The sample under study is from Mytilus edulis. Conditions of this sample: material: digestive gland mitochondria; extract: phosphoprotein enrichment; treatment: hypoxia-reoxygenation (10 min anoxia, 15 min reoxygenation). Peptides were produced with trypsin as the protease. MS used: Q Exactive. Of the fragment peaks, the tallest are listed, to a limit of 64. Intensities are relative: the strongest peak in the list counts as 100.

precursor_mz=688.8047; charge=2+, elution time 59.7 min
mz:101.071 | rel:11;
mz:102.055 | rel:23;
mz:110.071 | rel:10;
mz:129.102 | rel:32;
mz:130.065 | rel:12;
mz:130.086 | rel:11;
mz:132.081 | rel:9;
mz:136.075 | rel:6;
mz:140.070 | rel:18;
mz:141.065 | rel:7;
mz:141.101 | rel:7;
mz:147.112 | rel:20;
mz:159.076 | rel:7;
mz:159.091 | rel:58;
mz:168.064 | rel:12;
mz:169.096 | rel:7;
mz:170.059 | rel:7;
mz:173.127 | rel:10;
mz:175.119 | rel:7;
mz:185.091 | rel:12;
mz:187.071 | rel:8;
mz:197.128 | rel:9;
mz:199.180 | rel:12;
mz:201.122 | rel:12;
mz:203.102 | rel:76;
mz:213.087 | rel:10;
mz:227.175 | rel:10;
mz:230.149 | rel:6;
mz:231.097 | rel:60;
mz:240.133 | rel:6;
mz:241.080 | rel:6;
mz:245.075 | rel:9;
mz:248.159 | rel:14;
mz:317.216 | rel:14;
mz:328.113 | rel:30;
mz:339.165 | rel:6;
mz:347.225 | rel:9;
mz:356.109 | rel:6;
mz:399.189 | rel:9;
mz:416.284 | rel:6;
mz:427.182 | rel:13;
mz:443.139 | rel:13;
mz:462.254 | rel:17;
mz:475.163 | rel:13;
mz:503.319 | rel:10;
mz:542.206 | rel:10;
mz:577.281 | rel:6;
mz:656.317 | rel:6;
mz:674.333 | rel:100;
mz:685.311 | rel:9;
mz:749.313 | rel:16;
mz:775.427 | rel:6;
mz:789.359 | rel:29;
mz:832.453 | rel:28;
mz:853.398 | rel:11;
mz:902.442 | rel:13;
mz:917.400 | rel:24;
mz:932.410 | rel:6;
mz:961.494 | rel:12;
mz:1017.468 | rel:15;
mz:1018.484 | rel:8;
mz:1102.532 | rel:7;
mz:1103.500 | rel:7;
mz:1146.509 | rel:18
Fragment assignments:
ion	m/z
y1 +K	147.112
y2 +T	248.159
y3 +V	347.225
y4 +D	462.254
y5 +D	577.281
y6 +P	674.333
y7 +D	789.359
y8 +I	902.442
y9 +D	1017.468
y10 +E	1146.509
b2 +TE	231.097
b4 +ED	475.163
y1-H2O	129.102
y1-NH3	130.086
y2-H2O	230.149
y6-H2O	656.317
b2-H2O	213.087
a2	203.102
int. VT-CO	173.127
int. VT	201.122
int. ED	245.075
int. DPD	328.113
int. PDDV	427.182
int. DPDD	443.139
E immonium	102.055
Candidate peptides: {"TEEDIDPDDVTK": "confident, 99%"}
Calculated monoisotopic mass: 1375.5991 Da | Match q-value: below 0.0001 | Protein: DBNL (MEDL_67704, A0A8S3VMV7) | Organism: Mytilus edulis | Measured neutral mass: 1375.595 Da | Stretches of unproven order: T1-E2